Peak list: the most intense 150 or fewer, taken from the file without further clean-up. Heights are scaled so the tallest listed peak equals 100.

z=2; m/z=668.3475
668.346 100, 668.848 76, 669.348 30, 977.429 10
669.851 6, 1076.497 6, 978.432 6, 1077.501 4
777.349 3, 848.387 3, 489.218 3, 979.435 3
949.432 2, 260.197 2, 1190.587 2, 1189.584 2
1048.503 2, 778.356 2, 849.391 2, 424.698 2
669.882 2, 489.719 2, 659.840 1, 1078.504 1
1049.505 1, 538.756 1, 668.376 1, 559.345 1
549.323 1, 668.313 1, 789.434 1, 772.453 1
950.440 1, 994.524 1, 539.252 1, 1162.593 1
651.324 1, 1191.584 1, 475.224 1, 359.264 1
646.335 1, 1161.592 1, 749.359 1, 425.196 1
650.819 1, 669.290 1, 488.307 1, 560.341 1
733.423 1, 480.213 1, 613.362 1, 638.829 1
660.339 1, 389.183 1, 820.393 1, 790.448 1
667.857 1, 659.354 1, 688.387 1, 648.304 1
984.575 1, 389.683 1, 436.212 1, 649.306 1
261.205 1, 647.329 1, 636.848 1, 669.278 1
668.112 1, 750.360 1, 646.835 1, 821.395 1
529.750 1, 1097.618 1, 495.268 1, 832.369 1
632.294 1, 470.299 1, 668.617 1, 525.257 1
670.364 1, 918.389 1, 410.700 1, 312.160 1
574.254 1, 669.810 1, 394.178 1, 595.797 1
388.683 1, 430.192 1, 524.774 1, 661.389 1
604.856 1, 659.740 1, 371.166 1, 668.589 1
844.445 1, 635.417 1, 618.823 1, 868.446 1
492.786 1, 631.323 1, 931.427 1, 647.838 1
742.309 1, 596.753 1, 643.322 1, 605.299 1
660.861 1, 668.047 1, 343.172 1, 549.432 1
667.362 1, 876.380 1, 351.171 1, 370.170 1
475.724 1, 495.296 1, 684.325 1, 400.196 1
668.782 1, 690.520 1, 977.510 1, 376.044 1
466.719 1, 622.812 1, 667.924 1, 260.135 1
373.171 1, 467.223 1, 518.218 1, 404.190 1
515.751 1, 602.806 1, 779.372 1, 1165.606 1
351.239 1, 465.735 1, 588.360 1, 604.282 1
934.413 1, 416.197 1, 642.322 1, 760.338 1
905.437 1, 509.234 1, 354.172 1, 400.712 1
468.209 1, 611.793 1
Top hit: GREGFTEAEVLK [0.99]
PTMs: none
Mass error: -1.9 ppm
Matched intensity: 55%
Bond coverage: 9 of 11
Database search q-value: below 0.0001
Assigned peaks: 260.197 y2, 359.264 y3, 488.307 y4, 559.345 y5, 688.387 y6, 789.434 y7, 343.172 b3, 400.196 b4, 648.304 b6, 777.349 b7, 389.183 b7^2, 848.387 b8, 424.698 b8^2, 977.429 b9, 489.218 b9^2, 1076.497 b10, 538.756 b10^2, 1189.584 b11, 470.299 y4-H2O, 631.323 y11-NH3^2, 480.213 b9-H2O^2, 529.750 b10-H2O^2, 749.359 a7, 820.393 a8, 949.432 a9, 1048.503 a10, 1161.592 a11, 659.840 precursor-NH3^2, 668.346 precursor^2, 389.683 b7^2 13C, 425.196 b8^2 13C, 489.719 b9^2 13C, 539.252 b10^2 13C, 660.339 precursor-NH3^2 13C, 750.360 a7 13C, 778.356 b7 13C, 821.395 a8 13C, 849.391 b8 13C, 950.440 a9 13C, 978.432 b9 13C, 979.435 b9 13C2, 1049.505 a10 13C, 1077.501 b10 13C, 1078.504 b10 13C2, 1162.593 a11 13C, 1190.587 b11 13C, 1191.584 b11 13C2

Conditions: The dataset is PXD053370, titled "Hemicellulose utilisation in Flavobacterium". Biological source: Flavobacterium sp. F52. The peptides result from digestion with trypsin. The instrument was Orbitrap Fusion.